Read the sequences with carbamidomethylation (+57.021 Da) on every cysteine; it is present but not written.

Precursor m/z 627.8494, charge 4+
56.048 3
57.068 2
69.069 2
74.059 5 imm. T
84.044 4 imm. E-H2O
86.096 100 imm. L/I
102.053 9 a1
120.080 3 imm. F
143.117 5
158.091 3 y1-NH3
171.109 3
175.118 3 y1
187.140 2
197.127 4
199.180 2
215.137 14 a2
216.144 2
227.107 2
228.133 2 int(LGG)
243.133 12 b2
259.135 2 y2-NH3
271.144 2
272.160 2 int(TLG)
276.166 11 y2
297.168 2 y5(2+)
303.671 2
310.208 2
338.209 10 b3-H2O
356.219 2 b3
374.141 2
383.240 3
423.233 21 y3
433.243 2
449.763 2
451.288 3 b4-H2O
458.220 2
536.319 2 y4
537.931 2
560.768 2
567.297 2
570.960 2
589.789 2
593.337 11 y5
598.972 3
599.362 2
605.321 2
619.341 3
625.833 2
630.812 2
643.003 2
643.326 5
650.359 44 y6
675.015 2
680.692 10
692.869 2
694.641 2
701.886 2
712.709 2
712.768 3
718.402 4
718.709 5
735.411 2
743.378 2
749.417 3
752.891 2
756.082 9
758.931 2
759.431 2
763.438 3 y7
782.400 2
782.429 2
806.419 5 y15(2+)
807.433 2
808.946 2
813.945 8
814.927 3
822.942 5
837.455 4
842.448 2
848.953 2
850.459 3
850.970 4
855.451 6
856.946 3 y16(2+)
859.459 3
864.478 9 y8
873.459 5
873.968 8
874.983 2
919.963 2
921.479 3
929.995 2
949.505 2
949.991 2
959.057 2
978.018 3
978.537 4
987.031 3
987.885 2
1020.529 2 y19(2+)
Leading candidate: ELLLLDVTPLSLGIETLGGIFTR plus a potassium ion in place of a proton (+37.956 Da), site not determined
Estimated confidence: 90%
Other possibilities: none
Protein match: Heat shock 70 kDa protein, mitochondrial (L484_014800, W9SKK5); Protein positions: 426-448; Observed mass: 2507.368 Da

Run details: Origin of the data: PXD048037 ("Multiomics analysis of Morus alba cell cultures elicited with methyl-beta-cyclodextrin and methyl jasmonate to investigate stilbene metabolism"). Organism(s): Morus alba. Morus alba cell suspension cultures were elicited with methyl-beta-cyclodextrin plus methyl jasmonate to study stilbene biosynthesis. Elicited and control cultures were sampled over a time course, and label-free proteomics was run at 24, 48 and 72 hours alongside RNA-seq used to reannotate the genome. The sample: material: suspension culture cells; extract: total protein, phenol extraction, tryptic digest; treatment: control (unelicited); time: 24 h. Enzyme: trypsin. Spectra were recorded on 6550 iFunnel Q-TOF LC/MS using CID fragmentation.